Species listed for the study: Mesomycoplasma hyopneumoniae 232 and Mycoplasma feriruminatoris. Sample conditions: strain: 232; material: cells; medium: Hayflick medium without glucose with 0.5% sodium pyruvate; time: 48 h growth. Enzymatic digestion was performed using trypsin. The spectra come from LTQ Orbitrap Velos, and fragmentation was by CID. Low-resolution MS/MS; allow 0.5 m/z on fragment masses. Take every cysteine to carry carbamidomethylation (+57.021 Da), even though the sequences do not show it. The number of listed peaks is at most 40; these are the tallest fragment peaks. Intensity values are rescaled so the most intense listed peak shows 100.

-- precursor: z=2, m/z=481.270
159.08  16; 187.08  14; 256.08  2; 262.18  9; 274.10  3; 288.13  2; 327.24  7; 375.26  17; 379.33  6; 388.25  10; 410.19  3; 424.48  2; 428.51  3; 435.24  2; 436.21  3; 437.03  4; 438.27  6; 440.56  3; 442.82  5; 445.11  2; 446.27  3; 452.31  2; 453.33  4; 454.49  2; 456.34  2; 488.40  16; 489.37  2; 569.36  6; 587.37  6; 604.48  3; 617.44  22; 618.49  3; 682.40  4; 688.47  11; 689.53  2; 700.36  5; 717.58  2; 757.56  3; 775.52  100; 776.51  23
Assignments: 775.52 -> y_7, 776.51 -> y_7 13C, 617.44 -> y_5, 375.26 -> y_3, 159.08 -> a_2, 488.40 -> y_4, 187.08 -> b_2, 688.47 -> y_6, 388.25 -> y_7(2+), 262.18 -> y_2, 327.24 -> b_4-H2O, 569.36 -> b_6-H2O, 587.37 -> b_6, 700.36 -> b_7, 682.40 -> b_7-H2O, 446.27 -> a_5, 274.10 -> b_3, 618.49 -> y_5 13C, 757.56 -> y_7-H2O, 456.34 -> b_5-H2O, 489.37 -> y_4 13C, 689.53 -> y_6 13C, 256.08 -> b_3-H2O
ID: SVSAEIISR, 99%
Modifications: none; Calculated monoisotopic mass: 960.5240 Da; Explained intensity: 84%; Bonds covered: 6 of 8; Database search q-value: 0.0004; From protein: Pyruvate dehydrogenase (Lipoamide) e1-beta chain (pdhB, Q601D8); Protein's organism: Mesomycoplasma hyopneumoniae; Peptide ends: one end was not made by the enzyme; Residues whose order the peaks leave open: S1-V2, S8-R9